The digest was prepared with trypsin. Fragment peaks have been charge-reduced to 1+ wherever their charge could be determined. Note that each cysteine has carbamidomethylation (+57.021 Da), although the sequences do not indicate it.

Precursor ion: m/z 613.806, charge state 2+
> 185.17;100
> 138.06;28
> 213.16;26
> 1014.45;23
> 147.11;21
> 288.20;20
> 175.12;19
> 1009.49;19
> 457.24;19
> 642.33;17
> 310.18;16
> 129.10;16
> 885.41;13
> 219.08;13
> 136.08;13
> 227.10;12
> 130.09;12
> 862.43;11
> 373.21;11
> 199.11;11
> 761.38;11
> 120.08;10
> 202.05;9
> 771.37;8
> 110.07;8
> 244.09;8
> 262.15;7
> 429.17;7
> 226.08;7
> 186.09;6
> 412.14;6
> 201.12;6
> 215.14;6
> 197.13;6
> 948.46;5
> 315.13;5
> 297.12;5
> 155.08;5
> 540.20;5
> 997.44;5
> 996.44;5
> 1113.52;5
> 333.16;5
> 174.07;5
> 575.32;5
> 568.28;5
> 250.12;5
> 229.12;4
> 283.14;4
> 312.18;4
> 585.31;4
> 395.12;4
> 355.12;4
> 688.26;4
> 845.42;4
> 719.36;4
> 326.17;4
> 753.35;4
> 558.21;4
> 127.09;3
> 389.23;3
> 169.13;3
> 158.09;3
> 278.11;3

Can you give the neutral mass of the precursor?
Multiplying (m/z − 1.00728) by 2 gives a neutral mass of 1225.597 Da.

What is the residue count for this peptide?
The peptide has 10 residues.

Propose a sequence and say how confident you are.
- LVENEGQFYK - confident

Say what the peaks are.
185.17 a2; 213.16 b2; 1014.45 y8; 147.11 y1; 457.24 y3; 642.33 y5; 310.18 y2; 129.10 y1-H2O; 885.41 y7; 136.08 immonium Y; 130.09 y1-NH3; 120.08 immonium F; 771.37 y6; 244.09 int. EN; 429.17 int. NEGQ; 226.08 int. EN-H2O; 186.09 int. GQ; 201.12 int. VE-CO; 315.13 int. EGQ; 297.12 int. EGQ-H2O; 997.44 y8-NH3; 996.44 y8-H2O; 1113.52 y9; 333.16 int. GQF; 568.28 y4-NH3; 229.12 int. VE; 585.31 y4; 158.09 int. GQ-CO

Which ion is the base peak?
It is a2 at m/z 185.17: the first 2 residues (LV), charge 1+, minus CO.